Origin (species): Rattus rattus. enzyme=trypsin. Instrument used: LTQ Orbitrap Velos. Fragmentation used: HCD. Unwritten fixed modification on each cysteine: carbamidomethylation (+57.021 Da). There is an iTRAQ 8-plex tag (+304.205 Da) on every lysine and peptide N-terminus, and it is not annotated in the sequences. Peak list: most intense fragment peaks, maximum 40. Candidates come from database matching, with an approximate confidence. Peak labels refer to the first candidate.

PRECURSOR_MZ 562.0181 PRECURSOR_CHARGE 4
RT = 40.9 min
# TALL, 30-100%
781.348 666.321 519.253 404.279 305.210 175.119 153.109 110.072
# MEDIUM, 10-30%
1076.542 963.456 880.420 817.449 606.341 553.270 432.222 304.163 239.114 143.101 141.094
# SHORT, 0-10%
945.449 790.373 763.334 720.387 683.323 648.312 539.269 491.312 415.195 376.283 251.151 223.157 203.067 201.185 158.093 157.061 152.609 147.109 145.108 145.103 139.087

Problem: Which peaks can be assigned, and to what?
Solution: 110.072 is immonium H | 158.093 is y1-NH3 | 175.119 is y1 | 203.067 is int(SD) | 223.157 is int(HL-CO) | 239.114 is int(TH) | 251.151 is int(HL) | 304.163 is y2 | 305.210 is tag ion | 376.283 is a1 | 404.279 is b1 | 415.195 is y3-NH3 | 432.222 is y3 | 491.312 is b2 | 519.253 is y4 | 553.270 is b7(2+) | 606.341 is b3 | 648.312 is y5-H2O | 666.321 is y5 | 683.323 is b9(2+) | 720.387 is b4 | 763.334 is y12(2+) | 781.348 is y6 | 790.373 is b11(2+) | 880.420 is y7 | 963.456 is y8-CH4SO | 1076.542 is y9-CH4SO

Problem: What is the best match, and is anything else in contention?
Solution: VSDNM(+15.99)THLM(+15.99)VDFSQER [99%]